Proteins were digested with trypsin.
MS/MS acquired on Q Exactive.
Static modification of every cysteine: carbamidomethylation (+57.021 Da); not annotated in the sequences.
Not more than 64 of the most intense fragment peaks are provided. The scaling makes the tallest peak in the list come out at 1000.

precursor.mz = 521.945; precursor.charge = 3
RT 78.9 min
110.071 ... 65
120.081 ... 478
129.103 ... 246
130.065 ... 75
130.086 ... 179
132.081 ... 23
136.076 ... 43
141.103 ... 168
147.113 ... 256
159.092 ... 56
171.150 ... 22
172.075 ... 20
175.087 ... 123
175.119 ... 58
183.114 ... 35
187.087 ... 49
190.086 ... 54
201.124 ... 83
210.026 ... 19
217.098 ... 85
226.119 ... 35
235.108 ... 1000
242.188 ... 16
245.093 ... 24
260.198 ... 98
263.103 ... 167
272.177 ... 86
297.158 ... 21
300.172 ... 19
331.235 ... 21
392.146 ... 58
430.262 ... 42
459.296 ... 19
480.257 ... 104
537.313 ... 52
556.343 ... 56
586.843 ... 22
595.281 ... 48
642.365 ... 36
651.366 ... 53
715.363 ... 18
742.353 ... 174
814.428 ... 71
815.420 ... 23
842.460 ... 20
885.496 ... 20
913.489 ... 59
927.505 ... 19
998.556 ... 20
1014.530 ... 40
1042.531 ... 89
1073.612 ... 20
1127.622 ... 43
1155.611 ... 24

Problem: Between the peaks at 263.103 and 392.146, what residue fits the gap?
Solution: The spacing of 129.043 matches glutamate (E), whose residue mass is 129.043.

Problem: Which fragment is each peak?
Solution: 120.081 Imm-F | 129.103 y1-H2O | 130.086 y1-NH3 | 147.113 y1 | 226.119 internal-PGA | 235.108 a2 | 242.188 y2-H2O | 245.093 b2-H2O | 260.198 y2 | 263.103 b2 | 297.158 internal-PGAA | 331.235 y3 | 392.146 b3 | 430.262 y8²⁺ | 459.296 y5 | 537.313 y10²⁺ | 556.343 y6 | 586.843 y11²⁺ | 642.365 y12-H2O²⁺ | 651.366 y12²⁺ | 1073.612 y10

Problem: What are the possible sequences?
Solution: DFEVVDRFPGAALK (99%)

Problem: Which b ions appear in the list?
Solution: b2 and b3.

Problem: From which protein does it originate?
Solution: isoleucine--tRNA ligase (TGVEG_207640, A0A125YIP4), residues 426 to 439 (not unique: other genes encoding it, 1).

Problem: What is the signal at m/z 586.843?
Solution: You are looking at y11²⁺ at m/z 586.843, which corresponds to the last 11 residues (VVDRFPGAALK), charge 2+.